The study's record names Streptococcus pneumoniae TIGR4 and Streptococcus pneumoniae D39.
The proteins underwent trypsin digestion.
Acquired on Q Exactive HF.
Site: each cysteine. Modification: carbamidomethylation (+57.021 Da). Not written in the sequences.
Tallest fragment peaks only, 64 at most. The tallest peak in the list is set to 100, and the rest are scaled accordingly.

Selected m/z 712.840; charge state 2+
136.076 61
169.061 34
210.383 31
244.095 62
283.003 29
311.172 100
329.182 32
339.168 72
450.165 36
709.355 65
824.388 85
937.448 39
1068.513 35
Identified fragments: 709.355 [y6+] | 824.388 [y7+ +D] | 1068.513 [y9+ +MI] | 244.095 [b3+ +EGG] | 169.061 [b2-H2O+] | 339.168 [b4-H2O+] | 450.165 [internal-DGYN] | 136.076 [imm. Y]
Sequence: EGGLMIDGYNDIK
Est. probability: 0.90
Calculated monoisotopic mass: 1423.6653 Da
Matched intensity: 66%
Cleavages seen: 4 of 12
Protein's organism: Streptococcus pneumoniae
Residues whose order the peaks leave open: E1-G3, M5-I6, G8-K13